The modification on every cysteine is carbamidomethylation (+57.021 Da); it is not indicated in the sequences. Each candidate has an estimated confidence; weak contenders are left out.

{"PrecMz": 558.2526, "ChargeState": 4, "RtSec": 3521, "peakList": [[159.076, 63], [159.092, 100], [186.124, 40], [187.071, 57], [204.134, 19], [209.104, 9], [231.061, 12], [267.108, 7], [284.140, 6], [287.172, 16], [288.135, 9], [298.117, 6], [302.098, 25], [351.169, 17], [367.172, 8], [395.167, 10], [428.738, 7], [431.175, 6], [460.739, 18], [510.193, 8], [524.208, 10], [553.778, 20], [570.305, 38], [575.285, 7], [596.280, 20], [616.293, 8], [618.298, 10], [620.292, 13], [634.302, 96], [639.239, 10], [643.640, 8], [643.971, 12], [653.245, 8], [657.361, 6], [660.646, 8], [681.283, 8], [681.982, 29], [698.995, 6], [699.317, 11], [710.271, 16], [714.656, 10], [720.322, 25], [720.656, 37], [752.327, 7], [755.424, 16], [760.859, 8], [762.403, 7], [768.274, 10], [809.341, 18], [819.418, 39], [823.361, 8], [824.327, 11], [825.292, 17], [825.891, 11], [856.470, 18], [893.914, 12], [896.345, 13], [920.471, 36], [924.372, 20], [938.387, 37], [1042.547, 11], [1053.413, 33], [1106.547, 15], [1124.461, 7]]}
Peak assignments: a2 = 159.08, imm(W) = 159.09, y2-H2O = 186.12, b2 = 187.07, y2 = 204.13, internal AH = 209.10, internal DD = 231.06, internal HE = 267.11, internal PW = 284.14, y3-CH4SO = 287.17, internal WT = 288.14, b3 = 302.10, y3 = 351.17, internal DAAH = 395.17, y8-CH4SO 2+ = 428.74, internal PWM[Oxidation] = 431.18, y8 2+ = 460.74, y9 2+ = 553.78, y5-CH4SO = 570.31, y15 3+ = 596.28, y10 2+ = 618.30, y5 = 634.30, y17 3+ = 643.64, y17 3+ M+1 = 643.97, y18 3+ = 681.98, b7 = 710.27, y19 3+ = 720.32, y19 3+ M+1 = 720.66, y7-CH4SO = 755.42, y13 2+ = 760.86, y6 = 762.40, y7 = 819.42, y8-CH4SO = 856.47, y15 2+ = 893.91, b9 = 896.35, y8 = 920.47, y9-CH4SO = 1042.55, y9 = 1106.55, b11 = 1124.46
Candidate sequences:
1) ADDAAHEEGVEWTGKPWM[Oxidation]GK: 0.95
Formula: C97H140N26O33S | Precursor error: +0.7 ppm | Backbone bonds with an ion: 14 of 19 | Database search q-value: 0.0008 | Protein: Secretory-abundant heat soluble protein 2 (SAHS2, J7MAN2) | Taxon: Ramazzottius varieornatus | Cleavage: one end was not made by the enzyme | Stretches of unproven order: H6-E7, E8-G9, P16-W17, G19-K20

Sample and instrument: Species in the dataset: Ramazzottius varieornatus and Hypsibius exemplaris. Conditions of this sample: material: storage cells; treatment: starved 48 h. Proteolytic enzyme: trypsin. Which instrument and fragmentation? Orbitrap Exploris 480 and HCD.